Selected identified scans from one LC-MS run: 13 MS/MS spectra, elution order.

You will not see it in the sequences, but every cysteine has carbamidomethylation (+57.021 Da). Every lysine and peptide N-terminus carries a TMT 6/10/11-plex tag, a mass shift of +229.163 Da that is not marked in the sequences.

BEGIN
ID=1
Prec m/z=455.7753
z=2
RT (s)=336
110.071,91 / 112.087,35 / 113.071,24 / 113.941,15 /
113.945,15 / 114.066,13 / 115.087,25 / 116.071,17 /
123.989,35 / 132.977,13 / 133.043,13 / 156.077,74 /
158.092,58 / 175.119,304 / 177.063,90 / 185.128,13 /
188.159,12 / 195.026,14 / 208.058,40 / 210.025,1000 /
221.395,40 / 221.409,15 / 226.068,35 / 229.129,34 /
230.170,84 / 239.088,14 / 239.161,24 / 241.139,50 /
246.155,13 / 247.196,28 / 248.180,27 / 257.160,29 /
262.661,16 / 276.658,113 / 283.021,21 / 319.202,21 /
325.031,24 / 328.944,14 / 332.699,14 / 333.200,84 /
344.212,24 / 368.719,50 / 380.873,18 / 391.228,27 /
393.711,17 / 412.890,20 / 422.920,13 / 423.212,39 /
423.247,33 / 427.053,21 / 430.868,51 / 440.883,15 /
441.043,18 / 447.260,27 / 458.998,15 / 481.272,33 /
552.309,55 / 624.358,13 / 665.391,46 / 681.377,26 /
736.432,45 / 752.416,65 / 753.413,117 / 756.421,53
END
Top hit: GGHALAR
Probability correct: 0.98
Protein match: Na(+)/H(+) antiporter subunit D (DQK91_03440, A0A6P1ZK96)
Residues: 569-575
Peak labels:
| m/z | ion |
|---|---|
| 175.12 | y1 |
| 276.66 | b4^2 |
| 110.07 | Imm-H |
| 230.17 | whole tag |
| 333.20 | b5^2 |
| 158.09 | y1-17 |
| 552.31 | b4 |
| 368.72 | b6^2 |
| 665.39 | b5 |
| 736.43 | b6 |
| 112.09 | Imm-R-17 |
| 229.13 | y2-17 |
| 481.27 | b3 |
| 447.26 | parent-17^2 |
| 344.21 | b2 |
| 246.16 | y2 |
| 624.36 | y6 |

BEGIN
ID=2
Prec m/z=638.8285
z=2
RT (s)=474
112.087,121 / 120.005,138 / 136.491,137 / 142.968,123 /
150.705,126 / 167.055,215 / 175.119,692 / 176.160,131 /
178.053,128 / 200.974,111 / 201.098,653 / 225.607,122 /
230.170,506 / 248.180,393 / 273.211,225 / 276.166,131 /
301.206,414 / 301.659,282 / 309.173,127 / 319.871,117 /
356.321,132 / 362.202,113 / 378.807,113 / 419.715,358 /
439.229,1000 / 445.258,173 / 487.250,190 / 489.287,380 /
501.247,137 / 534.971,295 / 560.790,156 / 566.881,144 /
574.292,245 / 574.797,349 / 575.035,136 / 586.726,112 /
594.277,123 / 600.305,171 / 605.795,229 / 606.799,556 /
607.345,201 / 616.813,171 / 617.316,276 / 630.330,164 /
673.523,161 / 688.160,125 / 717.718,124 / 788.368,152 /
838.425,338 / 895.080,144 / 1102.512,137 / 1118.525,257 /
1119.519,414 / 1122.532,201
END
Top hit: ASTPHDYTR
Probability correct: 0.95
Peak labels:
| m/z | ion |
|---|---|
| 439.23 | y3 |
| 175.12 | y1 |
| 230.17 | whole tag |
| 301.21 | b1 |
| 489.29 | b3 |
| 419.72 | b6^2 |
| 838.43 | b6 |
| 273.21 | a1 |
| 788.37 | y6 |
| 501.25 | b7^2 |
| 276.17 | y2 |
| 112.09 | Imm-R-17 |
| 362.20 | b5^2 |

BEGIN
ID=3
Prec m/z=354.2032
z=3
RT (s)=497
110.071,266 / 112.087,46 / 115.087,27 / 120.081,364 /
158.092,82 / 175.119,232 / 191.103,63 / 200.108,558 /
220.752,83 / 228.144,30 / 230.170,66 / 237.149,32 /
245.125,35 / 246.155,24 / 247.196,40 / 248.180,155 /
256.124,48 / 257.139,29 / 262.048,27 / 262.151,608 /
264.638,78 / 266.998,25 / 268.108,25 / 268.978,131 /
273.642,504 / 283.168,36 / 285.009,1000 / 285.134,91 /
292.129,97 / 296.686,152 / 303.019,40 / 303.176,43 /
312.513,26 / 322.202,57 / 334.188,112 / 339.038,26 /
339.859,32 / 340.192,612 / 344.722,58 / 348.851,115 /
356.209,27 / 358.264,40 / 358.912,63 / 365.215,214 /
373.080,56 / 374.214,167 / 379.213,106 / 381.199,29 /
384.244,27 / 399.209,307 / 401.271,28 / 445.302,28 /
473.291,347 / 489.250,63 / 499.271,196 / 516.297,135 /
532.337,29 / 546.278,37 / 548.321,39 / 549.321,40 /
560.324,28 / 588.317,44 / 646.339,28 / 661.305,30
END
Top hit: DGSVVAGAR
Probability correct: 0.90
Peak labels:
| m/z | ion |
|---|---|
| 175.12 | y1 |
| 374.21 | y4 |
| 158.09 | y1-17 |
| 230.17 | whole tag |
| 489.25 | b3 |
| 112.09 | Imm-R-17 |
| 588.32 | b4 |
| 303.18 | y3 |
| 228.14 | y2-18 |
| 560.32 | a4 |
| 246.16 | y2 |

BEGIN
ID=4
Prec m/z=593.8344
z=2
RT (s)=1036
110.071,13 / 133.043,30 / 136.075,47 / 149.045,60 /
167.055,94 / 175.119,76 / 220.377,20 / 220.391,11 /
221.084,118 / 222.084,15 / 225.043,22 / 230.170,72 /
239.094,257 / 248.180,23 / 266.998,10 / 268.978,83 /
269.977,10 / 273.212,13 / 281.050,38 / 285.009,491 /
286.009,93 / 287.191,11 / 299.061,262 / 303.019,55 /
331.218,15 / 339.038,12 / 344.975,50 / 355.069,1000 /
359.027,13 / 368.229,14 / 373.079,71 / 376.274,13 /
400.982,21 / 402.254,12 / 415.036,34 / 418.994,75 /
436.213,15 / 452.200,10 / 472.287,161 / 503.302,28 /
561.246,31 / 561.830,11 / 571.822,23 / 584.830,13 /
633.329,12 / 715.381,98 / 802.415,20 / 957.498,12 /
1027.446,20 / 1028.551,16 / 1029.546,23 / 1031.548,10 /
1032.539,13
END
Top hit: TATPDSPIR
Probability correct: 0.90
Peak labels:
| m/z | ion |
|---|---|
| 472.29 | y4 |
| 715.38 | b5 |
| 175.12 | y1 |
| 230.17 | whole tag |
| 503.30 | b3 |
| 802.42 | b6 |
| 331.22 | b1 |
| 368.23 | y3-17 |
| 584.83 | parent-18^2 |
| 402.25 | b2 |

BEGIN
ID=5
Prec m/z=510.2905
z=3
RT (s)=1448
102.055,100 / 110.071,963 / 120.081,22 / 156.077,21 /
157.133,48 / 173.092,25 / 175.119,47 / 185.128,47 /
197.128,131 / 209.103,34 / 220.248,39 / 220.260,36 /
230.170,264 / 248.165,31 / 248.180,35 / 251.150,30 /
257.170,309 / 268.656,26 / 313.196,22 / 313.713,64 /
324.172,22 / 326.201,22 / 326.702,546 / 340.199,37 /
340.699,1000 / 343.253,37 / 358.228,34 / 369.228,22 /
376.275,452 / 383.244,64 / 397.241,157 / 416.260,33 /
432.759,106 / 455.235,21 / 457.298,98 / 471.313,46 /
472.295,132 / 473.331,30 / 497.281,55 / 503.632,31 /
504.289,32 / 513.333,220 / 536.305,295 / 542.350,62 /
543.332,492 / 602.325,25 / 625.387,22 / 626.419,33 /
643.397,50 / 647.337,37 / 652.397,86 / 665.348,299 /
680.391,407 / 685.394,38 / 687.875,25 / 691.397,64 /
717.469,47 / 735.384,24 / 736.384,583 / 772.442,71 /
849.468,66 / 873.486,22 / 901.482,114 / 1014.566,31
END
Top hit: LEAHIAECK
Probability correct: 0.99
Protein match: Putative zinc-finger domain-containing protein (DQK91_07475, A0A6P1ZKD7)
Residues: 24-32
Peak labels:
| m/z | ion |
|---|---|
| 340.70 | b4^2 |
| 110.07 | Imm-H |
| 736.38 | y4 |
| 543.33 | b3 |
| 376.28 | y1 |
| 680.39 | b4 |
| 665.35 | y3 |
| 536.31 | y2 |
| 230.17 | whole tag |
| 397.24 | b5^2 |
| 472.30 | b2 |
| 432.76 | b6^2 |
| 102.06 | Imm-E |
| 652.40 | a4 |
| 849.47 | y5 |
| 497.28 | b7^2 |
| 157.13 | internal-IA-28 |
| 185.13 | internal-IA |
| 343.25 | b1 |
| 647.34 | y3-18 |
| 209.10 | internal-AH |
| 504.29 | parent-18^3 |
| 251.15 | internal-HI |
| 268.66 | y2^2 |
| 324.17 | y3-18^2 |

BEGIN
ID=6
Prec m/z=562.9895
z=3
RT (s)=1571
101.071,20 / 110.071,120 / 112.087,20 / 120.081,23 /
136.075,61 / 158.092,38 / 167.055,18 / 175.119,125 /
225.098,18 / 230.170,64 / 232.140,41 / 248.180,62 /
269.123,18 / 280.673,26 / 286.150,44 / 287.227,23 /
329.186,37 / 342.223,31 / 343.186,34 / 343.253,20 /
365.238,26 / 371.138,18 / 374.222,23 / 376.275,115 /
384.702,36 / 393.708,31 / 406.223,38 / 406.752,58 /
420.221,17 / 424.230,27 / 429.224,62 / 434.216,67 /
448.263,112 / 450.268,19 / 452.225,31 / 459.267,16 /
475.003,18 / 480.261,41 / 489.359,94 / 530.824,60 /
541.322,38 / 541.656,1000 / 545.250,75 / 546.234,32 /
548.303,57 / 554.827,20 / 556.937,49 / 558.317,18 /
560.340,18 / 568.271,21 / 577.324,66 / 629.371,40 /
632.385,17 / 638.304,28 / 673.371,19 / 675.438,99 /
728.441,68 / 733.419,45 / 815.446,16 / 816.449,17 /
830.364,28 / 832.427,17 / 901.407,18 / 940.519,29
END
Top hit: ITM[+15.9949]RPDVGLVQGR
Probability correct: 0.90
Peak labels:
| m/z | ion |
|---|---|
| 541.66 | parent-64^3 |
| 175.12 | y1 |
| 728.44 | y7 |
| 230.17 | whole tag |
| 480.26 | b6^2 |
| 232.14 | y2 |
| 629.37 | y6 |
| 158.09 | y1-17 |
| 940.52 | y9 |
| 374.22 | b4^2 |
| 112.09 | Imm-R-17 |
| 343.25 | b1 |
| 101.07 | Imm-Q |
| 459.27 | y4 |
Probably co-isolated: NFGHTAFDEYTR [z=3] - b3 548.30, y4 568.27, y6 830.36, y7 901.41

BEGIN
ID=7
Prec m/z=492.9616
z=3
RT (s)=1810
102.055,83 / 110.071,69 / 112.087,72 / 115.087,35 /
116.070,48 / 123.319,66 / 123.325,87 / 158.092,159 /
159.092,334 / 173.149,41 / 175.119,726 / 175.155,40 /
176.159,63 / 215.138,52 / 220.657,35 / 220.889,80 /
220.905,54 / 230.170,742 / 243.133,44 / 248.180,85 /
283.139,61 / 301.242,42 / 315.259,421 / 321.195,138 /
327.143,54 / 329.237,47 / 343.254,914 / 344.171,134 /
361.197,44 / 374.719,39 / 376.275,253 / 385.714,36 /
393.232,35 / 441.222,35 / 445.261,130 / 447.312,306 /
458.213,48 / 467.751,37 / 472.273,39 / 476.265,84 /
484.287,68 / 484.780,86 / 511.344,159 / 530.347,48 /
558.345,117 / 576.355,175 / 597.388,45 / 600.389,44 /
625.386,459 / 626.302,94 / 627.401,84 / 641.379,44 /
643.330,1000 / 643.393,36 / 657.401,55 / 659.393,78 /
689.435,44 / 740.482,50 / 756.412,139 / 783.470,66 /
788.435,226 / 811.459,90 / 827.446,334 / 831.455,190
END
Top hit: TNITEIEAK
Probability correct: 0.90
Peak labels:
| m/z | ion |
|---|---|
| 230.17 | whole tag |
| 447.31 | y2 |
| 376.28 | y1 |
| 788.44 | b5 |
| 576.36 | y3 |
| 445.26 | b2 |
| 558.35 | b3 |
| 102.06 | Imm-E |
| 659.39 | b4 |
| 530.35 | a3 |
| 689.44 | y4 |
| 641.38 | b4-18 |

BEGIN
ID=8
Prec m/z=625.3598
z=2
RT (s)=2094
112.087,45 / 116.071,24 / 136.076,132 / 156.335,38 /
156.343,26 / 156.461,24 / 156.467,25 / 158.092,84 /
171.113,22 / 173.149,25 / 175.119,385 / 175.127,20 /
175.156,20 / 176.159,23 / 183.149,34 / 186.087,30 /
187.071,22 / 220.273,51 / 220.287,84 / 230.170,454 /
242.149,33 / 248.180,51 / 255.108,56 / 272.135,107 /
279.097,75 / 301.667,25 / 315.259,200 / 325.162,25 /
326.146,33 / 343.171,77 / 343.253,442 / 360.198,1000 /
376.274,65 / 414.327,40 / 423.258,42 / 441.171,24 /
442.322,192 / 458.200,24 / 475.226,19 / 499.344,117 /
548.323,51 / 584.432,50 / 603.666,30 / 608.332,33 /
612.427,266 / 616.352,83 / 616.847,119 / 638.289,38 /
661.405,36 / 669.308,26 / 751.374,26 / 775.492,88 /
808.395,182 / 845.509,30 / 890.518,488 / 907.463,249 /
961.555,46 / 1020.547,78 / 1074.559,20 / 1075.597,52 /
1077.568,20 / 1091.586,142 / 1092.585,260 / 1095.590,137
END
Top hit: LVGLYDANR
Probability correct: 0.99
Peak labels:
| m/z | ion |
|---|---|
| 360.20 | y3 |
| 890.52 | b6 |
| 230.17 | whole tag |
| 343.25 | b1 |
| 175.12 | y1 |
| 612.43 | b4 |
| 907.46 | y8 |
| 315.26 | a1 |
| 442.32 | b2 |
| 808.40 | y7 |
| 136.08 | Imm-Y |
| 616.85 | parent-17^2 |
| 499.34 | b3 |
| 272.14 | y2-17 |
| 775.49 | b5 |
| 158.09 | y1-17 |
| 616.35 | parent-18^2 |
| 343.17 | y3-17 |
| 279.10 | internal-YD |
| 1075.60 | b8 |
| 584.43 | a4 |
| 961.56 | b7 |
| 112.09 | Imm-R-17 |
| 414.33 | a2 |
| 638.29 | y5 |
| 186.09 | internal-AN |
| 751.37 | y6 |
| 458.20 | y4-17 |
| 171.11 | internal-GL |
| 187.07 | internal-DA |
| 475.23 | y4 |

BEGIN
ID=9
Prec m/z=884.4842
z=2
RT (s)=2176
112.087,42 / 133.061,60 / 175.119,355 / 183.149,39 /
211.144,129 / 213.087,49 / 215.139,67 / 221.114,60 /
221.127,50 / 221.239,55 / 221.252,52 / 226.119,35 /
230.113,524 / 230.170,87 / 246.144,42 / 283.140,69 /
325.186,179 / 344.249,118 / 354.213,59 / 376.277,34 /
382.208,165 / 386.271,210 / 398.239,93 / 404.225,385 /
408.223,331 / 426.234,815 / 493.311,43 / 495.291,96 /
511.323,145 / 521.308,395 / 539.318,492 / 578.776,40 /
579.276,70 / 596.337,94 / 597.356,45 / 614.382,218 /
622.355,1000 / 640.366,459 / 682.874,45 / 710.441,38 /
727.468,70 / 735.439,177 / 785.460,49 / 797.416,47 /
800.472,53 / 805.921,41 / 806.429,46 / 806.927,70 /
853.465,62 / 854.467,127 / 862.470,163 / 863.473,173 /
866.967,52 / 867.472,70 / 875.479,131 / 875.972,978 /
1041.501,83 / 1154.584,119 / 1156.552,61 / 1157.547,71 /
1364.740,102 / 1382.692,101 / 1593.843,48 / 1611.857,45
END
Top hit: RVELPFYTEGTAR
Probability correct: 0.90
Protein match: aminomethyltransferase (gcvT, A0ABX6NC04)
Residues: 348-360
Peak labels:
| m/z | ion |
|---|---|
| 875.97 | parent-17^2 |
| 230.11 | internal-GTA |
| 404.23 | y4 |
| 175.12 | y1 |
| 614.38 | b3 |
| 386.27 | b1 |
| 875.48 | parent-18^2 |
| 1154.58 | y10 |
| 1364.74 | b9 |
| 1382.69 | y12 |
| 230.17 | whole tag |
| 1041.50 | y9 |
| 727.47 | b4 |
| 1593.84 | b12 |
| 682.87 | b9^2 |
| 597.36 | b3-17 |
| 112.09 | Imm-R-17 |
| 710.44 | b4-17 |

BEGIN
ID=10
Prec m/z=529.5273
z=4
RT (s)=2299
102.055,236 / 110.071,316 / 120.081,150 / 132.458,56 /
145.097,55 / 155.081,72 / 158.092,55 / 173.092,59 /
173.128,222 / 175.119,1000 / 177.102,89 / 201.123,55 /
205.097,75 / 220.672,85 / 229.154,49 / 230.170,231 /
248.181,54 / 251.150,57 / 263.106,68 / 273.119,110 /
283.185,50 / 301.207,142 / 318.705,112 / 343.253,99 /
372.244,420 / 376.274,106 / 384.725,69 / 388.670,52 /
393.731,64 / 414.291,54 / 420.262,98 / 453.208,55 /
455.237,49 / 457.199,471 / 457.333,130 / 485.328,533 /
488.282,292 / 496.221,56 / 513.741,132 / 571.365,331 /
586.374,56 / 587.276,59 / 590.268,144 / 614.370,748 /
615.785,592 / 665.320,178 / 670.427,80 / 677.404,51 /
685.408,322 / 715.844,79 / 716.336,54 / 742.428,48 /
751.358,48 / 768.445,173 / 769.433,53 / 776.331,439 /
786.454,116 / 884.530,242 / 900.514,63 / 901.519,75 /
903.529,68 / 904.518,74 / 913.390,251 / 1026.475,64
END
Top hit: AALEATVGFLHGEHYDR
Probability correct: 0.99
Protein match: DUF47 family protein (DQK91_16095, A0A6P1ZH52)
Residues: 141-157
Peak labels:
| m/z | ion |
|---|---|
| 175.12 | y1 |
| 614.37 | b4 |
| 615.79 | y10^2 |
| 485.33 | b3 |
| 457.20 | y7^2 |
| 776.33 | y6 |
| 372.24 | b2 |
| 685.41 | b5 |
| 110.07 | Imm-H |
| 913.39 | y7 |
| 102.06 | Imm-E |
| 230.17 | whole tag |
| 173.13 | internal-TV-28 |
| 665.32 | y11^2 |
| 768.45 | b6-18 |
| 120.08 | Imm-F |
| 590.27 | y4 |
| 301.21 | b1 |
| 513.74 | y8^2 |
| 457.33 | a3 |
| 786.45 | b6 |
| 273.12 | y2-17 |
| 177.10 | internal-GF-28 |
| 715.84 | y12^2 |
| 205.10 | internal-GF |
| 155.08 | internal-AT-18 |
| 1026.48 | y8 |
| 173.09 | internal-AT |
| 587.28 | y9^2 |
| 251.15 | internal-LH |
| 586.37 | a4 |
| 145.10 | internal-AT-28 |
| 158.09 | y1-17 |
| 453.21 | y3 |
| 201.12 | internal-TV |
| 388.67 | y6^2 |
| 455.24 | internal-GFLH |
| 751.36 | y13^2 |

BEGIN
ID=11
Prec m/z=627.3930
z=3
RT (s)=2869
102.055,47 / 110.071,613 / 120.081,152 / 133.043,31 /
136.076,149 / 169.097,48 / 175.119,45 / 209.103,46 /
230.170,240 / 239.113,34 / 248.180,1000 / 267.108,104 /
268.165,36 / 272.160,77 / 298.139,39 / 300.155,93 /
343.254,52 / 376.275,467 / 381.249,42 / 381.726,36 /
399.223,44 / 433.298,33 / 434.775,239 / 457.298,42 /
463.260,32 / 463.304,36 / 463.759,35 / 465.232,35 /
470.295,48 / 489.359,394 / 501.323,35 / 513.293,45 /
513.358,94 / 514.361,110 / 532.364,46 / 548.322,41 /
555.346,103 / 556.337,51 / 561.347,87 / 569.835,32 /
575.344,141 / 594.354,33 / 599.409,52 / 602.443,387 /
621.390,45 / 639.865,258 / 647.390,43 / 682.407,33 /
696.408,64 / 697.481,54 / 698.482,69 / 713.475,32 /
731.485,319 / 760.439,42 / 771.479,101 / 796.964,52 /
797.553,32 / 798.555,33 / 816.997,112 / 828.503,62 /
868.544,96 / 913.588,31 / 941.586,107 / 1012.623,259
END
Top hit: ISLLDGLAHEILK
Probability correct: 0.99
Protein match: Glycolate oxidase iron-sulfur subunit (DQK91_10495, A0A6P1ZFR7)
Residues: 48-60
Peak labels:
| m/z | ion |
|---|---|
| 110.07 | Imm-H |
| 376.28 | y1 |
| 489.36 | y2 |
| 602.44 | y3 |
| 731.49 | y4 |
| 1012.62 | b8 |
| 639.87 | b10^2 |
| 230.17 | whole tag |
| 434.78 | y5^2 |
| 575.34 | b9^2 |
| 941.59 | b7 |
| 267.11 | internal-HE |
| 555.35 | y8^2 |
| 771.48 | b5 |
| 868.54 | y5 |
| 696.41 | b11^2 |
| 828.50 | b6 |
| 343.25 | b1 |
| 470.30 | y6^2 |
| 102.06 | Imm-E |
| 209.10 | internal-AH |
| 621.39 | parent-18^3 |
| 399.22 | internal-LLDG |
| 239.11 | internal-HE-28 |
| 713.48 | y4-18 |
| 913.59 | a7 |

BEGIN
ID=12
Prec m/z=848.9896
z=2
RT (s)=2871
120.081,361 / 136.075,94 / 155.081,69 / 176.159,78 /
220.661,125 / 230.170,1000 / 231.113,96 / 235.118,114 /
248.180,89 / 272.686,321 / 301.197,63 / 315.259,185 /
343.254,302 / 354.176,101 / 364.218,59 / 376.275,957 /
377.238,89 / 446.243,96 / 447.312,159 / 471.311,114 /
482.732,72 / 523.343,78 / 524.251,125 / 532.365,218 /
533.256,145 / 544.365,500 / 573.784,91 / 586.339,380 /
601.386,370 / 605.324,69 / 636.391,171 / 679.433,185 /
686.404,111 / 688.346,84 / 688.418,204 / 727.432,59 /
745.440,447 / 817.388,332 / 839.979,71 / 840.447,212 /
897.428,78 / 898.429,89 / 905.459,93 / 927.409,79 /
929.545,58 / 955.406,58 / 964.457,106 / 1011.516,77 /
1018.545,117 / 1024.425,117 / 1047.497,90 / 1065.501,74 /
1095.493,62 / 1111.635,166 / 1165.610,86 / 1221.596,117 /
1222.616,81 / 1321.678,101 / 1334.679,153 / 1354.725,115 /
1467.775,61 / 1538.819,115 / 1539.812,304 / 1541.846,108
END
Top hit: IQDSTMIFGVK
Probability correct: 0.99
Peak labels:
| m/z | ion |
|---|---|
| 230.17 | whole tag |
| 376.28 | y1 |
| 586.34 | b3 |
| 120.08 | Imm-F |
| 343.25 | b1 |
| 532.37 | y3 |
| 315.26 | a1 |
| 679.43 | y4 |
| 1111.64 | y8 |
| 1018.55 | b7 |
| 1354.73 | y10 |
| 471.31 | b2 |
| 905.46 | b6 |
| 1165.61 | b8 |
| 839.98 | parent-18^2 |
| 605.32 | y9-17^2 |

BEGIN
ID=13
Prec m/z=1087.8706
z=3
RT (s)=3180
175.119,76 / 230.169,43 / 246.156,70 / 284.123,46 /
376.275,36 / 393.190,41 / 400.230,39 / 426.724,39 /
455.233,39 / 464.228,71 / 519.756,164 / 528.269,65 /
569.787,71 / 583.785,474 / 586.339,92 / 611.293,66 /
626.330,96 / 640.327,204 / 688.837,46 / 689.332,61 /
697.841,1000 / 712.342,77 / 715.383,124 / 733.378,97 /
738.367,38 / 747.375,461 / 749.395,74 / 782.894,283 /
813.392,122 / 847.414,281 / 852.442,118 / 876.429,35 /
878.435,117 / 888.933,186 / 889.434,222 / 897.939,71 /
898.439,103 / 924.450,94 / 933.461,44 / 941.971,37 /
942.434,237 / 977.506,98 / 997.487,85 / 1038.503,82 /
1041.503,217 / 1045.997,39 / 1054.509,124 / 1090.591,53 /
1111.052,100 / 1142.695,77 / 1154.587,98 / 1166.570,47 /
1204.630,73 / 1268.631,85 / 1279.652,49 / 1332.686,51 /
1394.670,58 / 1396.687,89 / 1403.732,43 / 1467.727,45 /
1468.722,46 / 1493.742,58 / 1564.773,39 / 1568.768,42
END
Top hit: NLEEHGEQIDVAETAQNLVETTFAM[+15.9949]AR
Probability correct: 0.99
Protein match: Chemotaxis protein CheA (E8L03_05850, A0ABX6ND03)
Residues: 626-652
Peak labels:
| m/z | ion |
|---|---|
| 697.84 | b10^2 |
| 583.79 | b8^2 |
| 747.38 | b11^2 |
| 782.89 | b12^2 |
| 847.41 | b13^2 |
| 942.43 | y8 |
| 889.43 | b14-18^2 M+1 |
| 1041.50 | y9 |
| 640.33 | b9^2 |
| 888.93 | b14-18^2 |
| 519.76 | b7^2 |
| 715.38 | b4 |
| 1054.51 | b17^2 |
| 813.39 | y7 |
| 852.44 | b5 |
| 878.44 | y8-64 |
| 898.44 | b14^2 M+1 |
| 1111.05 | b18^2 |
| 977.51 | y9-64 |
| 1154.59 | y10 |
| 924.45 | b15-18^2 |
| 586.34 | b3 |
| 1396.69 | y12 |
| 1268.63 | y11 |
| 997.49 | b16^2 |
| 1038.50 | b7 |
| 712.34 | y6 |
| 175.12 | y1 |
| 749.40 | y7-64 |
| 1204.63 | y11-64 |
| 897.94 | b14^2 |
| 464.23 | y4 |
| 246.16 | y2 |
| 611.29 | y5 |
| 689.33 | b10-17^2 |
| 1394.67 | b10 |
| 1493.74 | b11 |
| 1090.59 | y10-64 |
| 1332.69 | y12-64 |
| 1279.65 | b9 |
| 1166.57 | b8 |
| 1468.72 | y13 M+1 |
| 688.84 | b10-18^2 |
| 1467.73 | y13 |
| 933.46 | b15^2 |
| 1403.73 | y13-64 |
| 230.17 | whole tag |
| 1568.77 | y14 |
| 393.19 | y3 |
| 1046.00 | b17-17^2 |
| 426.72 | b5^2 |
| 455.23 | b6^2 |
| 400.23 | y4-64 |
| 1564.77 | b12 |
| 738.37 | b11-18^2 |

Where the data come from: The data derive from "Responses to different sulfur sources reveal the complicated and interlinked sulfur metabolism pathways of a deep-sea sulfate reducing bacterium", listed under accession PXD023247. Taxonomy: Oceanidesulfovibrio marinus. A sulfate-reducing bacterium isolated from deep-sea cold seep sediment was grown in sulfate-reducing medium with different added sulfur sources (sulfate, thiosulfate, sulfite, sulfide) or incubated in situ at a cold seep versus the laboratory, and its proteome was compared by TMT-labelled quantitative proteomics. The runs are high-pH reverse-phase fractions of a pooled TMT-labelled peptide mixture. Conditions of this sample: run type: fraction series; strain: CS1; material: cells. The peptides come from proteins digested with trypsin. Tandem mass spectra were obtained on Q Exactive Plus by means of HCD fragmentation.